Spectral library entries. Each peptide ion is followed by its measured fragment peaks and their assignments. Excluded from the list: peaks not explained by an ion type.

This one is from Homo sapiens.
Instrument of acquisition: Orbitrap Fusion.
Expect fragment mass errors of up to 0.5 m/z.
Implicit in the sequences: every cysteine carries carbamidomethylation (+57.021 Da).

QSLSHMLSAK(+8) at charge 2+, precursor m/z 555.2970
110.0 27 imm(H)
137.1 100 y1-H2O
155.0 62 y1
188.1 16 a2
198.1 20 b2-H2O
216.0 12 b2
226.1 29 y2
313.2 44 y3
347.6 25 y6++
391.3 25 y7++
426.3 29 y4
491.3 11 y9++
535.2 16 b5-H2O
536.3 44 b5-NH3
546.6 91 p-H2O++
557.3 33 y5
558.3 14 y5 iso1
666.3 14 b6-H2O
667.2 33 b6-NH3
694.3 26 y6
780.4 26 b7-NH3
781.4 47 y7
782.4 12 y7 iso1
894.4 23 y8
895.4 14 y8 iso1
Assignment confidence: 99%